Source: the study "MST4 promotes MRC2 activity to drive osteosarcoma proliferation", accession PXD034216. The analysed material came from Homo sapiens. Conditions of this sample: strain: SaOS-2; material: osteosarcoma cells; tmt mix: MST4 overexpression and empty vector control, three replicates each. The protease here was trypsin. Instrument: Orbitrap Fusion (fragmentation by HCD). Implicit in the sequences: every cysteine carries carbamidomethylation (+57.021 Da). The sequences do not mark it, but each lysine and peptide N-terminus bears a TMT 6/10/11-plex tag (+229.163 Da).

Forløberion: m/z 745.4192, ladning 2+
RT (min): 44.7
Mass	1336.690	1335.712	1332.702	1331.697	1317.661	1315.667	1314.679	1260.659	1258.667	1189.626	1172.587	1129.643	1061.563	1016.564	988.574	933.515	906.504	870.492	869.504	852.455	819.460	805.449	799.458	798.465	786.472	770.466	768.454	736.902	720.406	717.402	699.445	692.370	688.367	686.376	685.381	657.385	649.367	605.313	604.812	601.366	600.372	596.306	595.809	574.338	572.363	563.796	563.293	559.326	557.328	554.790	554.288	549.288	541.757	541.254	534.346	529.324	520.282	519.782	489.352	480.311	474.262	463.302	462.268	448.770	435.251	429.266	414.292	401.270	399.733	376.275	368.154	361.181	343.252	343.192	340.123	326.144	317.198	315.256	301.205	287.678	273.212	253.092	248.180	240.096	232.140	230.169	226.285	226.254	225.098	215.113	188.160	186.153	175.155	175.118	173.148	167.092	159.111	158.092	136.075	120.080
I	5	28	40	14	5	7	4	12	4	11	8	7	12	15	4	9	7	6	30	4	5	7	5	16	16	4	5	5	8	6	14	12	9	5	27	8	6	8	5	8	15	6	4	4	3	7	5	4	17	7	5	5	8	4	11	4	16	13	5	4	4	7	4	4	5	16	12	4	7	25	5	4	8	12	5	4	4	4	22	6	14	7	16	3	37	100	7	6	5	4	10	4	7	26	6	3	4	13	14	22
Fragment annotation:
- 175.118: y1 +R
- 232.140: y2 +G
- 361.181: y3 +E
- 474.262: y4 +L
- 692.370: y6 +AF
- 805.449: y7 +L
- 933.515: y8 +Q
- 1061.563: y9 +Q
- 1189.626: y10 +Q
- 301.205: b1 +A
- 429.266: b2 +Q
- 557.328: b3 +Q
- 685.381: b4 +Q
- 798.465: b5 +L
- 869.504: b6 +A
- 1016.564: b7 +F
- 1129.643: b8 +L
- 158.092: y1-NH3
- 215.113: y2-NH3
- 1172.587: y10-NH3
- 273.212: a1
- 401.270: a2
- 529.324: a3
- 657.385: a4
- 770.466: a5
- 988.574: a7
- 736.902: parent-NH3(2+)
- 120.080: Imm-F
- 230.169: intact tag
Call: AQQQLAFLEGR - near certain
Mods: only the fixed ones | Elemental formula: C63[13C]4H109N18[15N]O19 | Calculated monoisotopic mass: 1488.8252 Da | Precursor mass error: -0.9 ppm | Matched intensity: 45% | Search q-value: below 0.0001 | Protein: Coiled-coil and C2 domain-containing protein 1A (CC2D1A, Q6P1N0) | Measured neutral mass: 1488.824 Da | Order taken from the database: none